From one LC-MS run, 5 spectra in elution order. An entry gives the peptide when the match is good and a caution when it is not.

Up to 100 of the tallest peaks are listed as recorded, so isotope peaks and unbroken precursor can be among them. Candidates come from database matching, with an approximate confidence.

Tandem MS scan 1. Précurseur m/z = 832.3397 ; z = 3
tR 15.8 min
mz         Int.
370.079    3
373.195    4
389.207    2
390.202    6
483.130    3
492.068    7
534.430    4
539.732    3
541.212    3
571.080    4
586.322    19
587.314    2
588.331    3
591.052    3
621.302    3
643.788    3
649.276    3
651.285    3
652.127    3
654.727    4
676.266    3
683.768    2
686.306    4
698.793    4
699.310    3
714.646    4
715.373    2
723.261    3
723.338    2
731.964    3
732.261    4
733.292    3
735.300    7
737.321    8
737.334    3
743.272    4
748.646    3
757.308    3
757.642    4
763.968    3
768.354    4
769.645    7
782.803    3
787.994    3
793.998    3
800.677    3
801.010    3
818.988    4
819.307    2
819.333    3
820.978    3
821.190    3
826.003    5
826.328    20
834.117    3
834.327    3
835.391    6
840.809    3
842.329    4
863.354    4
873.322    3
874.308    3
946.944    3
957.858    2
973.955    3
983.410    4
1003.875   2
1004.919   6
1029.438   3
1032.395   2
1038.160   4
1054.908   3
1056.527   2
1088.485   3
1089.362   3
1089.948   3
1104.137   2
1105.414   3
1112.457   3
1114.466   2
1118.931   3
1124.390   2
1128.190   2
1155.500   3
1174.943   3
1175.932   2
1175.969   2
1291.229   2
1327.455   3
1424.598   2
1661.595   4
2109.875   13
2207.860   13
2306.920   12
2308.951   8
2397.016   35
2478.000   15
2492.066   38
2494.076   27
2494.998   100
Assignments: y3 +ENK (390.202); y5 +PV (586.322); y6 +E (715.373); y8 +S[Phospho]T (983.410); y9 +E (1112.457); y11++ +GQ (649.276); y13++ +GD (735.300); y19 (2207.860); y20 +V (2306.920); y20+++ (769.645); b4 (389.207); b18++ (1003.875); b21++ +VEN (1174.943); y13-H3PO4++ (686.306); y15-NH3++ (874.308); y18-H3PO4++ (1004.919); y19-H3PO4 (2109.875); y21-H3PO4++ (1155.500); b13-NH3++ (683.768); b15-H2O (1661.595); precursor-H2O+++ (826.328); precursor (2494.998)
Peptide matches:
  STVTGERQS[Phospho]GDGQES[Phospho]TEPVENK | fair, 75%
  STVTGERQS[Phospho]GDGQEST[Phospho]EPVENK | speculative, 20%
Too few site-determining ions to place the modification firmly.
Species: Homo sapiens

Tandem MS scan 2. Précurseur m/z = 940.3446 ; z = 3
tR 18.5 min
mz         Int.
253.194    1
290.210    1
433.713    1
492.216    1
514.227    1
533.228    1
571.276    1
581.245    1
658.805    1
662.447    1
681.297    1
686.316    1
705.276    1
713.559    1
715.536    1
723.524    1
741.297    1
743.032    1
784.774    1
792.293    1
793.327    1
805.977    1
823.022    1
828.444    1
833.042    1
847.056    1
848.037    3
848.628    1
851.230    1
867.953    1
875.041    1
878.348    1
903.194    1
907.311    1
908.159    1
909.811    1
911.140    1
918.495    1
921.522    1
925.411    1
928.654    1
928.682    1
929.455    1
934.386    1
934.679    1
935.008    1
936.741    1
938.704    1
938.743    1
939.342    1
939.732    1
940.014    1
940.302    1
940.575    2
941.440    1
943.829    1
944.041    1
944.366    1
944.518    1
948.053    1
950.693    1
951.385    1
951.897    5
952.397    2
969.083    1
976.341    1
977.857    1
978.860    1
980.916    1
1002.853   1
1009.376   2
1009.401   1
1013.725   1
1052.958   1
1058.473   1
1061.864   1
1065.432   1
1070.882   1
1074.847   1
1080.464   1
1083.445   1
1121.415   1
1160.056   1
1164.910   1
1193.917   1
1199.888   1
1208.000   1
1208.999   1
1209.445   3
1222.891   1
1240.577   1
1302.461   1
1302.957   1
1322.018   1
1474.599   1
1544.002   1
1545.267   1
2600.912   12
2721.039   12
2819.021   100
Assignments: y4 (571.276); y7++ +GHT (433.713); y9 +GC[Carbamidomethyl] (1083.445); y22 (2600.912); b5 (492.216); b9 (976.341); y8-NH3 (1009.401); y9-H2O (1065.432); y9-H2O++ (533.228); b9-H3PO4 (878.348); precursor-NH3+++ (934.679); precursor (2819.021); precursor-NH3+++ isotope (935.008)
Peptide matches:
  AFGESS[Phospho]TESDEEEEEGC[Carbamidomethyl]GHTHC[Carbamidomethyl]VR | speculative, 20%
  AFGESSTES[Phospho]DEEEEEGC[Carbamidomethyl]GHTHC[Carbamidomethyl]VR | speculative, 20%
  AFGESSTESDEEEEEGC[Carbamidomethyl]GHT[Phospho]HC[Carbamidomethyl]VR | speculative, 10%
  AFGESST[Phospho]ESDEEEEEGC[Carbamidomethyl]GHTHC[Carbamidomethyl]VR | speculative, 10%
Too few site-determining ions to place the modification firmly.

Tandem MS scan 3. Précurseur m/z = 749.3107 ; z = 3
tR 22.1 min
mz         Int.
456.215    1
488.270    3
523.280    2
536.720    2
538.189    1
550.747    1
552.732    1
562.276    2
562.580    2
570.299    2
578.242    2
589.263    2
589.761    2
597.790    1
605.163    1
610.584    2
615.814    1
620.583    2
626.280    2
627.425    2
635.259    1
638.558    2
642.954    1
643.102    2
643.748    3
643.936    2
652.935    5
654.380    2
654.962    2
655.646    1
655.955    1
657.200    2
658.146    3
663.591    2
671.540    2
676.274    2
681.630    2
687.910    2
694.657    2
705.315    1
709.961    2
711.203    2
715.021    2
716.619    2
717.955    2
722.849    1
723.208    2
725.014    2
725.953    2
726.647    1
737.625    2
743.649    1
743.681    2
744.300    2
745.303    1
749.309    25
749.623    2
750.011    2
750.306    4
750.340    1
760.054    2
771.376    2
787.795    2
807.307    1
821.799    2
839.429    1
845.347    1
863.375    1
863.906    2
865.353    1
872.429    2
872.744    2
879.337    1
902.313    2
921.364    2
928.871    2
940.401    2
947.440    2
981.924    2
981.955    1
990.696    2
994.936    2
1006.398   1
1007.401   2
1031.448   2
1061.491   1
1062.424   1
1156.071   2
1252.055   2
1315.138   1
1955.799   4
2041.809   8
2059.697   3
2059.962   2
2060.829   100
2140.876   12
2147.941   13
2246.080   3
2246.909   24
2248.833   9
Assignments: y5 (488.270); y16++ (863.375); y19 +PAS[Phospho] (2060.829); b19 (2041.809); b20 +V (2140.876); y19-H3PO4++ (981.924); b20-NH3++ (1062.424); precursor+++ (749.309)
Peptide matches:
  GQPAS[Phospho]PSAHMVSHSHS[Phospho]PSVVS | speculative, 20%
  GQPAS[Phospho]PSAHMVS[Phospho]HSHSPSVVS | speculative, 10%
  GQPAS[Phospho]PSAHMVSHS[Phospho]HSPSVVS | speculative, 5%
Too few site-determining ions to place the modification firmly.

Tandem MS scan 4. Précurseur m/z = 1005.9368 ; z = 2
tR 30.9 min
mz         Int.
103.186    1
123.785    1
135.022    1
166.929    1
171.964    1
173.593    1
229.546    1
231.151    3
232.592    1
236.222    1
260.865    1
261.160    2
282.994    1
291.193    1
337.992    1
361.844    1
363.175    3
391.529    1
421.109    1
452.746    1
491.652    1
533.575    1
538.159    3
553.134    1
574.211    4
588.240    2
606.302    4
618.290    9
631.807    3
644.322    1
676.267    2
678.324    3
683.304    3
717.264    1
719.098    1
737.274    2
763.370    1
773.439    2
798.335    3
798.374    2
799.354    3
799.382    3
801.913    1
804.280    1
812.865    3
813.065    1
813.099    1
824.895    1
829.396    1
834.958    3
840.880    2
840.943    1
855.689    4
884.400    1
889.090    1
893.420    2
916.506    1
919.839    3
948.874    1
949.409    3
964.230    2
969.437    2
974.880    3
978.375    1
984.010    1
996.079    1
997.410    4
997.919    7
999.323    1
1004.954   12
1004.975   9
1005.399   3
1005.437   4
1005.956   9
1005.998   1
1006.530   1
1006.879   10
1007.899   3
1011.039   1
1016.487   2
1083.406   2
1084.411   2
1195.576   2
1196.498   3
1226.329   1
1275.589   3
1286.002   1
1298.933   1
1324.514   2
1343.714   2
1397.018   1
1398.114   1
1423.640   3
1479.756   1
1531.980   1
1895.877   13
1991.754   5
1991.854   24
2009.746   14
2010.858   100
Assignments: y2 +NK (261.160); y5 +PME (618.290); y7 +PN (829.396); y9 +SS[Phospho] (1083.406); y10 +L (1196.498); y12 +LN (1423.640); y14++ +NS (812.865); b6 (588.240); y8-H2O (978.375); b7-H2O (683.304); b8-NH3 (798.335); precursor-NH3++ (997.410); precursor-NH3++ isotope (997.919); y9 isotope (1084.411)
Peptide matches:
  NGNTNSLNLSS[Phospho]PNPMENK | fair, 70%
  NGNTNSLNLS[Phospho]SPNPMENK | speculative, 20%
Too few site-determining ions to place the modification firmly.
Species: Homo sapiens

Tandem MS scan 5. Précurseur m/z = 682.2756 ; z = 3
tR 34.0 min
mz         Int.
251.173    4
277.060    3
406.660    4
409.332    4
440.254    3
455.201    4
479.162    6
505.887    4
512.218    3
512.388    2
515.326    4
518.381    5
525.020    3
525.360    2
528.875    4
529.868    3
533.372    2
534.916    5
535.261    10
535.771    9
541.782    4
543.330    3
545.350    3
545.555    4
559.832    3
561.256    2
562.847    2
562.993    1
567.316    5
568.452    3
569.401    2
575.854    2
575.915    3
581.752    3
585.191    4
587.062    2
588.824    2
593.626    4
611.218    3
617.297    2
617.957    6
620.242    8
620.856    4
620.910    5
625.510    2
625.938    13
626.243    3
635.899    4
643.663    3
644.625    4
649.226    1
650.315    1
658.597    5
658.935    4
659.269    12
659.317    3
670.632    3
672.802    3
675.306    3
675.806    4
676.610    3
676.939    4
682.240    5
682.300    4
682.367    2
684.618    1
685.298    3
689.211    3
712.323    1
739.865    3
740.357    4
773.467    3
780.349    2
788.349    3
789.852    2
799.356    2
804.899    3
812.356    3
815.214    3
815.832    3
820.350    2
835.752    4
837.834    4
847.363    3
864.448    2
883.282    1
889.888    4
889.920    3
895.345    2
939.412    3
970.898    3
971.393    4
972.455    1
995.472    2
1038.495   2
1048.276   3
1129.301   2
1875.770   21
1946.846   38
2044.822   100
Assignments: y7 (972.455); y8++ +P (535.261); y10++ +LS[Phospho] (675.306); y13++ +T[Phospho]GS (837.834); y14++ +D (895.345); y15+++ +S (626.243); y16+++ +P (658.597); y15-H3PO4++ (889.888); y16-H3PO4 (1875.770); y16+++ isotope (658.935); y10++ isotope (675.806)
Peptide matches:
  APSDT[Phospho]GSLS[Phospho]PPWDQDRR | tentative, 45%
  APSDTGS[Phospho]LS[Phospho]PPWDQDRR | tentative, 40%
Too few site-determining ions to place the modification firmly.
Species: Homo sapiens

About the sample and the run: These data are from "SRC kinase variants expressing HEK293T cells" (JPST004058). Sample species: Homo sapiens. HEK293T cells expressing GFP-fused SRC kinase domain variants were compared with GFP-only control cells. Phosphopeptides were enriched and analysed by phosphoproteomics to study the effects of the variants. Digestion enzyme: trypsin.